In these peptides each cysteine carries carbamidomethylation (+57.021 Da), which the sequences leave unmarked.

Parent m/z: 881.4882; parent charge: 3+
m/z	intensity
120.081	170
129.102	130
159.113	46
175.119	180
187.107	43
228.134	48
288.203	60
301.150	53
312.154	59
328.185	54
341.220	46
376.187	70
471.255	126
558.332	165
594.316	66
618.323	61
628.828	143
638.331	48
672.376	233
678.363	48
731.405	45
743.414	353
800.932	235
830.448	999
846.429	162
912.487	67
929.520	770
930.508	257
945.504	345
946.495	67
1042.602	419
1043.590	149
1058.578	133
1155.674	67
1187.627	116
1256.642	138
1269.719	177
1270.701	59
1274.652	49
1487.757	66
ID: KNEVFLDVIESVNLLVSANGNVLR
Estimated confidence: 0.99
PTMs: none; Molecular formula: C117H196N32O37; Theoretical neutral mass: 2641.4439 Da; Precursor mass error: -0.4 ppm; Explained intensity: 88%; Organism: Homo sapiens; Precursor neutral mass: 2641.443 Da
Identified fragments:
| m/z | ion |
|---|---|
| 120.081 | Imm-F |
| 159.113 | SV-CO internal |
| 175.119 | y1 |
| 187.107 | SV internal |
| 228.134 | NL internal |
| 288.203 | y2 |
| 301.150 | b5-NH3++ |
| 328.185 | y6-NH3++ |
| 341.220 | NLL internal |
| 376.187 | EVF internal |
| 471.255 | b4 |
| 558.332 | y5 |
| 594.316 | b10++ |
| 618.323 | b5 |
| 628.828 | b11-H2O++ |
| 672.376 | y6 |
| 678.363 | b12-H2O++ |
| 731.405 | b6 |
| 743.414 | y7 |
| 800.932 | b14++ |
| 830.448 | y8 |
| 846.429 | b7 |
| 912.487 | y9-NH3 |
| 929.520 | y9 |
| 945.504 | b8 |
| 1042.602 | y10 |
| 1058.578 | b9 |
| 1155.674 | y11 |
| 1187.627 | b10 |
| 1256.642 | b11-H2O |
| 1269.719 | y12 |
| 1274.652 | b11 |
| 1487.757 | b13 |

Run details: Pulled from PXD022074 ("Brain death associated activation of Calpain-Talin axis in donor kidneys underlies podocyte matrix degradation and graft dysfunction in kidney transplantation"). Species of origin: Homo sapiens. Recorded for this sample: run type: fraction series; material: kidney cortex biopsy, pooled; fraction: gel slice 14. The proteins underwent trypsin digestion. For these measurements the instrument was Q Exactive HF.